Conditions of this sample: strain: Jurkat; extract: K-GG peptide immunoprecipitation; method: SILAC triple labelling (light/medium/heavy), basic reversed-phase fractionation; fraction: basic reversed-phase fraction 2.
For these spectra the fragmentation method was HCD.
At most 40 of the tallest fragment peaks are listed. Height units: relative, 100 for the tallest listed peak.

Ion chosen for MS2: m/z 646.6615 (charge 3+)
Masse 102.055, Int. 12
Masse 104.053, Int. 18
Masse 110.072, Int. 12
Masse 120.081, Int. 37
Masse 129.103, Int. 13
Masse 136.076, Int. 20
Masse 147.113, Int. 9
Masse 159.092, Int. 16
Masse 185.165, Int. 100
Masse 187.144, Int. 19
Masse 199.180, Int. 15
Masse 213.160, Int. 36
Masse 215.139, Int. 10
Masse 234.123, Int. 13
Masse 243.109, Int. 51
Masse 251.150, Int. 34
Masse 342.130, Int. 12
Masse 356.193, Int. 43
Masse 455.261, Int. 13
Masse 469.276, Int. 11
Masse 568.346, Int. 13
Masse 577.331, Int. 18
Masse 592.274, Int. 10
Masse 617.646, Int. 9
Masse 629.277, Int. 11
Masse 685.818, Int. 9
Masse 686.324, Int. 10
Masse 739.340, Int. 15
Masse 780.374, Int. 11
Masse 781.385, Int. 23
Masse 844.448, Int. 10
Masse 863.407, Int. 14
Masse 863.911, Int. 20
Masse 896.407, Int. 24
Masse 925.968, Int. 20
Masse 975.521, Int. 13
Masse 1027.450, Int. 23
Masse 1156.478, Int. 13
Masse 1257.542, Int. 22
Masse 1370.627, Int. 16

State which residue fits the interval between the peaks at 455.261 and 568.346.
Between the peaks lies a gap of 113.085, matching leucine or isoleucine (L/I), for which the residue mass is 113.084.

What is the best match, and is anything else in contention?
{"VINQILTEMDGM[Oxidation]STKKN": 0.99}

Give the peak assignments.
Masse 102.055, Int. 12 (immonium E)
Masse 104.053, Int. 18 (immonium M)
Masse 110.072, Int. 12 (unassigned)
Masse 120.081, Int. 37 (unassigned)
Masse 129.103, Int. 13 (unassigned)
Masse 136.076, Int. 20 (unassigned)
Masse 147.113, Int. 9 (unassigned)
Masse 159.092, Int. 16 (unassigned)
Masse 185.165, Int. 100 (a2)
Masse 187.144, Int. 19 (internal LT-CO)
Masse 199.180, Int. 15 (unassigned)
Masse 213.160, Int. 36 (b2)
Masse 215.139, Int. 10 (internal LT)
Masse 234.123, Int. 13 (unassigned)
Masse 243.109, Int. 51 (internal NQ)
Masse 251.150, Int. 34 (unassigned)
Masse 342.130, Int. 12 (unassigned)
Masse 356.193, Int. 43 (internal INQ)
Masse 455.261, Int. 13 (b4)
Masse 469.276, Int. 11 (internal INQI)
Masse 568.346, Int. 13 (b5)
Masse 577.331, Int. 18 (y5)
Masse 592.274, Int. 10 (unassigned)
Masse 617.646, Int. 9 (unassigned)
Masse 629.277, Int. 11 (y11 2+)
Masse 685.818, Int. 9 (y12 2+)
Masse 686.324, Int. 10 (y12 2+ iso1)
Masse 739.340, Int. 15 (unassigned)
Masse 780.374, Int. 11 (unassigned)
Masse 781.385, Int. 23 (y7)
Masse 844.448, Int. 10 (unassigned)
Masse 863.407, Int. 14 (y15 2+)
Masse 863.911, Int. 20 (y15 2+ iso1)
Masse 896.407, Int. 24 (y8)
Masse 925.968, Int. 20 (unassigned)
Masse 975.521, Int. 13 (unassigned)
Masse 1027.450, Int. 23 (y9)
Masse 1156.478, Int. 13 (y10)
Masse 1257.542, Int. 22 (y11)
Masse 1370.627, Int. 16 (y12)

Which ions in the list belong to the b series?
b2, b4 and b5.

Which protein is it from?
Transitional endoplasmic reticulum ATPase (VCP, P55072), residues 600 to 616.